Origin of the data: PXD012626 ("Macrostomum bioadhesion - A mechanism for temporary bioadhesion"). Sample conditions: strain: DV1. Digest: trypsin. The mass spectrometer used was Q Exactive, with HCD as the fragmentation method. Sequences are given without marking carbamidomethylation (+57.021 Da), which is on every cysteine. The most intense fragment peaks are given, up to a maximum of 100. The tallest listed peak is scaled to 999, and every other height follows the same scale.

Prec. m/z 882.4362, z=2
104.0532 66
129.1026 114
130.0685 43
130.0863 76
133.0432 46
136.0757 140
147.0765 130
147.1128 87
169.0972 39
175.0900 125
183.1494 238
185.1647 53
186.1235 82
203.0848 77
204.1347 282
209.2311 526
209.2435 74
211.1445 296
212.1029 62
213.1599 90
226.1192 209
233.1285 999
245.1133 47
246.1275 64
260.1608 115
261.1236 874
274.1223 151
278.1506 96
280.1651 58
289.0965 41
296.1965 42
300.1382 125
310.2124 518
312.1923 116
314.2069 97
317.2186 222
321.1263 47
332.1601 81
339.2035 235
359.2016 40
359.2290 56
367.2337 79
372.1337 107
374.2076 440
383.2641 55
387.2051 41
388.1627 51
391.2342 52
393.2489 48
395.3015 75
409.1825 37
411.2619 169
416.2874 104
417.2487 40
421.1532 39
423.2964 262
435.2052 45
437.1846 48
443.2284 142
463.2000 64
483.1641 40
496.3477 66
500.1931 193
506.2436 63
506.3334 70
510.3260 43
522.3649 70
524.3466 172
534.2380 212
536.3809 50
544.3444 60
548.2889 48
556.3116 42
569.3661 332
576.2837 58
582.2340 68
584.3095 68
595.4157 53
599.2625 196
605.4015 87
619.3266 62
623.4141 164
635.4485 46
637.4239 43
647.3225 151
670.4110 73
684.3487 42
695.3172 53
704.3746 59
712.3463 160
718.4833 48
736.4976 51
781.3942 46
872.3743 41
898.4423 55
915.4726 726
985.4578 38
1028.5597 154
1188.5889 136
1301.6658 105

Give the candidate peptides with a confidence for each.
MAPYLCLPNCQVLGK (confidence 99%)

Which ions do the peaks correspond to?
104.0532 Imm-M; 129.1026 y1-H2O; 130.0863 y1-NH3; 133.0432 Imm-C(cam); 136.0757 Imm-Y; 147.1128 y1; 175.0900 a2; 186.1235 y2-H2O; 203.0848 b2; 204.1347 y2; 300.1382 b3; 317.2186 y3; 332.1601 int. APY; 372.1337 int. PNC; 374.2076 int. PYL; 387.2051 int. LCL; 388.1627 int. CQV; 416.2874 y4; 435.2052 a4; 437.1846 int. YLC; 463.2000 b4; 500.1931 int. PNCQ; 534.2380 int. PYLC; 544.3444 y5; 548.2889 a5; 576.2837 b5; 599.2625 int. PNCQV; 647.3225 int. PYLCL; 704.3746 y6; 712.3463 int. PNCQVL; 781.3942 y13++; 898.4423 y8-NH3; 915.4726 y8; 1028.5597 y9; 1188.5889 y10; 1301.6658 y11